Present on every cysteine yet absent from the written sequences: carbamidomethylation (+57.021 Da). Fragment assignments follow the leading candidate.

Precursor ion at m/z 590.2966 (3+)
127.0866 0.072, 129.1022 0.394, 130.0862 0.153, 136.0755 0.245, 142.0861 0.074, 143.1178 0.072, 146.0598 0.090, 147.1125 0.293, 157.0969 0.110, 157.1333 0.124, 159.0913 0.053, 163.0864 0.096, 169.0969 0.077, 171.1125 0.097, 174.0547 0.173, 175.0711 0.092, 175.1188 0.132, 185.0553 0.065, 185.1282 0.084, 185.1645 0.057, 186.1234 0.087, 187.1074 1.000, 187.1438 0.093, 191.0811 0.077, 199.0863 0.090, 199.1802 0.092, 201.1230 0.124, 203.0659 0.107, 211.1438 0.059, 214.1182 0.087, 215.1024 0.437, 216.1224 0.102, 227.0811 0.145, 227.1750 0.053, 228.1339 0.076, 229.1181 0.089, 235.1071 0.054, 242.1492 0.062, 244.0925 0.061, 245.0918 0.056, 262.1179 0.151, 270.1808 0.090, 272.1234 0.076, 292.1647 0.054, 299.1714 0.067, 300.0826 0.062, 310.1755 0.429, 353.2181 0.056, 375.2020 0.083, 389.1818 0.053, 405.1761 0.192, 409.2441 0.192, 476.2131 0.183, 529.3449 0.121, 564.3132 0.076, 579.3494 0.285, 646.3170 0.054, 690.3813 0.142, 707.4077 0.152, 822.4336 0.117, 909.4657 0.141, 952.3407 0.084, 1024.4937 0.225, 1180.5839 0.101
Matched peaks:
| m/z | ion |
|---|---|
| 147.1125 | y1 +K |
| 310.1755 | y2 +Y |
| 409.2441 | y3 +V |
| 579.3494 | y5 +GL |
| 707.4077 | y6 +Q |
| 822.4336 | y7 +D |
| 909.4657 | y8 +S |
| 1024.4937 | y9 +D |
| 1180.5839 | y11 +GV |
| 215.1024 | b2 +DV |
| 405.1761 | b3 +W(kyn) |
| 476.2131 | b4 +A |
| 646.3170 | b6 +IG |
| 129.1022 | y1-H2O |
| 130.0862 | y1-NH3 |
| 292.1647 | y2-H2O |
| 690.3813 | y6-NH3 |
| 187.1074 | a2 |
| 143.1178 | int IG-CO |
| 157.0969 | int GV |
| 157.1333 | int AI-CO |
| 171.1125 | int IG |
| 175.0711 | int DS-CO |
| 185.0553 | int DS-H2O |
| 185.1282 | int AI |
| 203.0659 | int DS |
| 242.1492 | int AIG |
| 244.0925 | int DQ |
| 262.1179 | int W(kyn)A |
| 270.1808 | int IGV |
| 272.1234 | int GVD |
| 299.1714 | int QGL |
| 375.2020 | int W(kyn)AI |
| 136.0755 | immonium Y |
| 159.0913 | immonium W |
First choice: DVW(kyn)AIGVDSDQGLVYK
Confidence: fairly confident, 90%
Modifications: oxidation to kynurenine on W3; Chemical formula: C79H121N19O27; Calculated monoisotopic mass: 1767.8679 Da; Precursor mass error: +0.0 ppm; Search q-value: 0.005; Measured neutral mass: 1767.868 Da; Residues the ladder does not order: D1-V2, G12-L13

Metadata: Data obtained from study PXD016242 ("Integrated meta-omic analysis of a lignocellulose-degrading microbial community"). Experimental condition: organism: SEM1b microbial consortium (Ruminiclostridium thermocellum, Coprothermobacter proteolyticus, Methanothermobacter thermautotrophicus and others); material: cells from culture; medium: spruce cellulose medium; time: 18 h. The digesting enzyme was trypsin. Mass spectrometer Q Exactive, fragmentation HCD.